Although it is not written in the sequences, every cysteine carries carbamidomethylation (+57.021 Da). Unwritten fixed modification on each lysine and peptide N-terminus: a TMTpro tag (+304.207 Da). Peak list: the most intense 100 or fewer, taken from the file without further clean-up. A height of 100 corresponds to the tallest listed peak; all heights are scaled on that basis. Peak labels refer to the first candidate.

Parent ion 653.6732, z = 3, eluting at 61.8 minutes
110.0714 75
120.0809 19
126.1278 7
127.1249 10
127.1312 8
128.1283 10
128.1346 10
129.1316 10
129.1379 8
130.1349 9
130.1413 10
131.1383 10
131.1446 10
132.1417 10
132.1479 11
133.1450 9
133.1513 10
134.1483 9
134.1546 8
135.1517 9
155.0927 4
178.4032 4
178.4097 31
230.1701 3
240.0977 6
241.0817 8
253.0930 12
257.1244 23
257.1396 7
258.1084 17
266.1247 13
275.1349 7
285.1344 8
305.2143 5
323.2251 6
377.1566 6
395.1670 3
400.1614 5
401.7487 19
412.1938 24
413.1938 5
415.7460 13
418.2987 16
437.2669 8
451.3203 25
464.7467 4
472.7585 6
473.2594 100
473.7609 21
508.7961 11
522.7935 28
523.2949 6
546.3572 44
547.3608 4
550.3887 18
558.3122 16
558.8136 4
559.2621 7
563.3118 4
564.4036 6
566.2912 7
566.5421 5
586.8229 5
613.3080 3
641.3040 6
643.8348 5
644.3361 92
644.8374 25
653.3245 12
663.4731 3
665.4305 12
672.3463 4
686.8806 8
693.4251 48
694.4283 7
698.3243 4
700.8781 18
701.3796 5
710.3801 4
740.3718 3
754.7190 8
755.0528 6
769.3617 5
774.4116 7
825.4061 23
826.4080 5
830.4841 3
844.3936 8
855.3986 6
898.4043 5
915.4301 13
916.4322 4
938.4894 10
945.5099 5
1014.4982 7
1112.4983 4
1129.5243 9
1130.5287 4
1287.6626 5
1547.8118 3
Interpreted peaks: 275.1349 y2 +QQ, 412.1938 y3 +H, 559.2621 y4 +F, 672.3463 y5 +I, 844.3936 y7 +GD, 915.4301 y8 +A, 1014.4982 y9 +V, 1129.5243 y10 +D, 418.2987 b1 +L, 546.3572 b2 +Q, 693.4251 b3 +F, 830.4841 b4 +H, 415.7460 b4^2+, 945.5099 b5 +D, 473.2594 b5^2+, 522.7935 b6^2+ +V, 558.3122 b7^2+ +A, 586.8229 b8^2+ +G, 1287.6626 b9 +D, 644.3361 b9^2+, 700.8781 b10^2+ +I, 1547.8118 b11 +F, 774.4116 b11^2+, 257.1244 y2-H2O, 258.1084 y2-NH3, 395.1670 y3-NH3, 769.3617 y6-H2O, 898.4043 y8-NH3, 1112.4983 y10-NH3, 698.3243 y12-H2O^2+, 464.7467 b5-NH3^2+, 665.4305 a3, 253.0930 HD internal, 257.1396 FH-CO internal, 266.1247 HQ internal, 285.1344 FH internal, 400.1614 FHD internal, 413.1938 QFH internal, 110.0714 imm. H, 120.0809 imm. F, 305.2143 cleaved tag, 126.1278 reporter ion, 127.1249 reporter ion, 127.1312 reporter ion, 128.1283 reporter ion, 128.1346 reporter ion, 129.1316 reporter ion, 129.1379 reporter ion, 130.1349 reporter ion, 130.1413 reporter ion, 131.1383 reporter ion, 131.1446 reporter ion, 132.1417 reporter ion, 132.1479 reporter ion, 133.1450 reporter ion, 133.1513 reporter ion, 134.1483 reporter ion, 134.1546 reporter ion, 135.1517 reporter ion, 473.7609 b5^2+ iso1, 523.2949 b6^2+ iso1, 547.3608 b2 iso1, 558.8136 b7^2+ iso1, 644.8374 b9^2+ iso1, 694.4283 b3 iso1, 701.3796 b10^2+ iso1, 916.4322 y8 iso1, 1130.5287 y10 iso1
Potential peptides: {"LQFHDVAGDIFHQQ": "firm, 99%"}
Modified residues: only the fixed ones
Calculated mass: 1957.9971 Da
Precursor mass error: +0.3 ppm
Intensity explained: 77%
Bond coverage: 12 of 13
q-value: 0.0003
Species: Homo sapiens
Neutral mass: 1957.998 Da
Stretches of unproven order: none

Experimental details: The sample was sourced from Homo sapiens. The enzyme used for digestion was trypsin. Data were collected with HCD fragmentation on Orbitrap Fusion Lumos.